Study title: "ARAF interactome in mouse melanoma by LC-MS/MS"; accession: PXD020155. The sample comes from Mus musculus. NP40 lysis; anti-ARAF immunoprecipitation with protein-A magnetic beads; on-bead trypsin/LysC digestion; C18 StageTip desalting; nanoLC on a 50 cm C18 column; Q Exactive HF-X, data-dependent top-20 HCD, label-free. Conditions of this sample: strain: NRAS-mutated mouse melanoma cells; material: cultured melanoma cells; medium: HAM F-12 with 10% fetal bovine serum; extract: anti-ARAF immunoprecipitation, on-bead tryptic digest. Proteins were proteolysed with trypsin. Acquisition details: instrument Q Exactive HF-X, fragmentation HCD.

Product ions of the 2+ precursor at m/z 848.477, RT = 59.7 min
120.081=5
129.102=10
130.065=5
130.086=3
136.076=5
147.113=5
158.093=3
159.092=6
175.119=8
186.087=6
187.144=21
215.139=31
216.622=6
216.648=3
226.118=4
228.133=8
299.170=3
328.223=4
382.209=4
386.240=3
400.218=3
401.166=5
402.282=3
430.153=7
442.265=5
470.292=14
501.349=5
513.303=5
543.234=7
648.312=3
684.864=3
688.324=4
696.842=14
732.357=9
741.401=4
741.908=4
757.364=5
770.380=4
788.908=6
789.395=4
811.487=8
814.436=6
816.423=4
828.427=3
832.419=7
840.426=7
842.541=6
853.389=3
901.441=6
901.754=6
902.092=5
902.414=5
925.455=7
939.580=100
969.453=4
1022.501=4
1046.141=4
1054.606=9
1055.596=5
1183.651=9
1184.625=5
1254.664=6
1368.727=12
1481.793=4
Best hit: TLINAEDPPMIVVRK
Match probability: 99%
Mods: none | Molecular formula: C75H130N20O22S | Calculated monoisotopic mass: 1694.9389 Da | Explained intensity: 57% | Cleavages seen: 9 of 14 | Organism: Mus musculus
Assigned peaks: y1 +K 147.113 | y3 +VR 402.282 | y4 +V 501.349 | y8 939.580 | y8^2+ 470.292 | y9 +D 1054.606 | y10 +E 1183.651 | y12 +NA 1368.727 | y12^2+ 684.864 | y13^2+ +I 741.401 | b2 +TL 215.139 | b3 +I 328.223 | b4 +N 442.265 | b5 +A 513.303 | b7 +ED 757.364 | y1-H2O 129.102 | y1-NH3 130.086 | a2 187.144 | internal NA-CO 158.093 | internal NA 186.087 | internal IN 228.133 | internal INA 299.170 | internal NAED 430.153 | y13^2+ 13C 741.908